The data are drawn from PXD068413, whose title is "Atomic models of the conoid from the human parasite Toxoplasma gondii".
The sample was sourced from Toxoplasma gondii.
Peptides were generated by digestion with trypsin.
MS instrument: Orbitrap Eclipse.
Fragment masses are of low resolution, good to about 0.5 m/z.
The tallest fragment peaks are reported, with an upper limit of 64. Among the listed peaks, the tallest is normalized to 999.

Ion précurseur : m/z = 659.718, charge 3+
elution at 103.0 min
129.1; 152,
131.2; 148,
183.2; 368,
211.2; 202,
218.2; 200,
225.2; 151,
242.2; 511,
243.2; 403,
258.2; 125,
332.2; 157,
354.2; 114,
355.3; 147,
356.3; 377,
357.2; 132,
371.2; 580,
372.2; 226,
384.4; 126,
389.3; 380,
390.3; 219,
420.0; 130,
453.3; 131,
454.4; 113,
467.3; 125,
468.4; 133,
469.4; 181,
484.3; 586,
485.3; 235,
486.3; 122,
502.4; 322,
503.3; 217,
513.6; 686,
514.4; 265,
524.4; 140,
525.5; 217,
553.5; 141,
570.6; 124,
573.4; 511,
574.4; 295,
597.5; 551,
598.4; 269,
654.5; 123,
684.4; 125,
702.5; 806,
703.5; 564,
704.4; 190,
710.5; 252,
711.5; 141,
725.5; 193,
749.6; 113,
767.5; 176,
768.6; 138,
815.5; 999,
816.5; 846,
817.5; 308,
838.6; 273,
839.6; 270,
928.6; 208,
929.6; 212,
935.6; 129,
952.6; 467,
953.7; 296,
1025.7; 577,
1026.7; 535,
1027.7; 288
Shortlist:
- IQEIILGANPLLEAIGNAK (99%)
Formula: C89H153N23O27
Calculated monoisotopic mass: 1976.1306 Da
Matched intensity: 54%
Bond coverage: 16 of 18
Protein: Myosin H (TGME49_243250, A0A125YQD4)
Location: 211-229
Organism: Toxoplasma gondii
Neutral mass: 1976.132 Da
Marked peaks: 218.2 (y2) | 332.2 (y3) | 389.3 (y4) | 502.4 (y5) | 573.4 (y6) | 702.5 (y7) | 815.5 (y8) | 928.6 (y9) | 1025.7 (y10) | 513.6 (y10++) | 570.6 (y11++) | 242.2 (b2) | 371.2 (b3) | 484.3 (b4) | 597.5 (b5) | 710.5 (b6) | 767.5 (b7) | 838.6 (b8) | 952.6 (b9) | 525.5 (b10++) | 684.4 (y7-H2O) | 225.2 (b2-NH3) | 467.3 (b4-NH3) | 485.3 (b4 isotope) | 598.4 (b5 isotope) | 711.5 (b6 isotope) | 953.7 (b9 isotope)